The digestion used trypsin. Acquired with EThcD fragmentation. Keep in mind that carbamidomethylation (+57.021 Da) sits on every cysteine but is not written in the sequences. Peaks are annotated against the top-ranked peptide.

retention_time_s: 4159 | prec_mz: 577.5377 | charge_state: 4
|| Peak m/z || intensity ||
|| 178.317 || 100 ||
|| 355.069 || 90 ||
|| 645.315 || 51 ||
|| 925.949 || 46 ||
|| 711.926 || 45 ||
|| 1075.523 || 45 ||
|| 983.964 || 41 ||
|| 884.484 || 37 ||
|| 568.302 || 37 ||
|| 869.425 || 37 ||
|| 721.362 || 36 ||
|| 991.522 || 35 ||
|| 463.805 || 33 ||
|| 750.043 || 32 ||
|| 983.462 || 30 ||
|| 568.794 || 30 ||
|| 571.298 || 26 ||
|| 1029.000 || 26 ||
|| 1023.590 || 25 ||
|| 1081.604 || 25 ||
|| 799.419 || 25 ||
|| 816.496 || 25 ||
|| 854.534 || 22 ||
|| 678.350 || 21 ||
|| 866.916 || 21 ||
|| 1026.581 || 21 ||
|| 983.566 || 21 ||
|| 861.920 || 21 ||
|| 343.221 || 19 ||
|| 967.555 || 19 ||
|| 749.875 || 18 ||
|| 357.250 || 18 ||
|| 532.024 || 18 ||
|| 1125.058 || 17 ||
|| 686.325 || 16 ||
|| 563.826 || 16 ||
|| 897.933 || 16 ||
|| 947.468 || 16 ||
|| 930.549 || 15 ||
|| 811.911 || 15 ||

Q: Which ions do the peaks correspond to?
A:
  645.315 y12²⁺
  343.221 z3
  811.911 z15²⁺
  869.425 z16²⁺
  897.933 z17²⁺
  947.468 z18²⁺
  1029.000 z19²⁺
  571.298 c5
  686.325 c6
  568.794 c10²⁺
  721.362 c13²⁺
  749.875 c14²⁺
  861.920 c16²⁺
  925.949 c17²⁺
  983.462 c18²⁺
  1075.523 c20²⁺
  983.964 c18²⁺ M+1

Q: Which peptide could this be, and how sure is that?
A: HPYVGDLVHTAFSGSHQDAIR (99%)